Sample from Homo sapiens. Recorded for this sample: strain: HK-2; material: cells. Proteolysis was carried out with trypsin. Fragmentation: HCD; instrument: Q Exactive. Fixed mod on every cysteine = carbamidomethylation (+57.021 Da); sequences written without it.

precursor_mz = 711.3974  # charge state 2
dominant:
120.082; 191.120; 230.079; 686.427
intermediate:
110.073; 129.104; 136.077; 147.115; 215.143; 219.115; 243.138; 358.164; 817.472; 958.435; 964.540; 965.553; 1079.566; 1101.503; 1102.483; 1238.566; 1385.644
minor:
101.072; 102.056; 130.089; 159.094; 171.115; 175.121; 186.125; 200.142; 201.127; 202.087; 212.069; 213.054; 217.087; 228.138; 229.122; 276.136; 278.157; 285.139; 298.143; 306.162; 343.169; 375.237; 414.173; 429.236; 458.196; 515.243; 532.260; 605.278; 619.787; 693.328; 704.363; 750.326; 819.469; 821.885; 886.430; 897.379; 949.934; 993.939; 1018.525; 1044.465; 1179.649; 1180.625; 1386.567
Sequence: IEDVFTLQVVMK
Confidence: 0.90
Lower-ranked matches: -
Theoretical neutral mass: 1420.7636 Da; Error: +11.7 ppm; Intensity explained: 31%; Cleavages seen: 5 of 11; Protein: FAST kinase domain-containing protein 2, mitochondrial (FASTKD2, Q9NYY8); Residues: 304-315; Taxon: Homo sapiens; Measured neutral mass: 1420.780 Da; Order not fixed by the main ion series: I1-E2, F5-V10
Fragment ions:
120.082	imm. F
965.553	y8+
129.104	y1-H2O+
358.164	b3+
215.143	a2+
147.115	y1+
243.138	b2+
1179.649	y10+
102.056	imm. E
101.072	imm. Q
130.089	y1-NH3+
278.157	y2+